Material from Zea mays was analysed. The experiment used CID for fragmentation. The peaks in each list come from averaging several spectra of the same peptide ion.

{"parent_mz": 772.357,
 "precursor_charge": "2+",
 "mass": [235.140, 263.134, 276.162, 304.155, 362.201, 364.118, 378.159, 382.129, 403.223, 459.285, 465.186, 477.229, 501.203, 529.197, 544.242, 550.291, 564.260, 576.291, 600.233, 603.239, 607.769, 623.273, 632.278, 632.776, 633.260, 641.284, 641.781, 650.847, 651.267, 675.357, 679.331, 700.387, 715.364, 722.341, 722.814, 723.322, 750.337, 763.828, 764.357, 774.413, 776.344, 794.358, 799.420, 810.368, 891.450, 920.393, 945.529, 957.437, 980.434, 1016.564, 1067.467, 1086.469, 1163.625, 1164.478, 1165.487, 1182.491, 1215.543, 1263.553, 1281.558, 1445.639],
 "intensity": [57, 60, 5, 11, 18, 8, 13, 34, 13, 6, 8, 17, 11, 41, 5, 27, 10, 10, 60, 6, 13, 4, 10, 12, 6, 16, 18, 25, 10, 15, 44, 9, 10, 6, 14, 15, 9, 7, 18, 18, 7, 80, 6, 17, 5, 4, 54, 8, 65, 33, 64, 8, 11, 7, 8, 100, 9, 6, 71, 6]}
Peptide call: VYVDSWDEFVER, probability 0.99
Mods: none; Calculated mass: 1542.6991 Da; Share of listed intensity explained: 62%; Bond coverage: 10 of 11; Order taken from the database: E11-R12
Matched peaks: 1182.49 -> y9 | 794.36 -> y6 | 1281.56 -> y10 | 980.43 -> y7 | 1067.47 -> y8 | 263.13 -> b2 | 235.14 -> a2 | 679.33 -> y5 | 550.29 -> y4 | 641.78 -> y10(2+)+i | 362.20 -> b3 | 477.23 -> b4 | 641.28 -> y10(2+) | 723.32 -> y11(2+)+i | 722.81 -> y11(2+) | 403.22 -> y3 | 378.16 -> int(YVD) | 632.78 -> y10-NH3(2+) | 304.16 -> y2 | 564.26 -> b5 | 632.28 -> y10-H2O(2+) | 750.34 -> b6 | 1165.49 -> y9-H2O+i | 465.19 -> int(YVDS) | 763.83 -> precursor-NH3(2+) | 776.34 -> y6-H2O | 1164.48 -> y9-H2O | 722.34 -> a6 | 1263.55 -> y10-H2O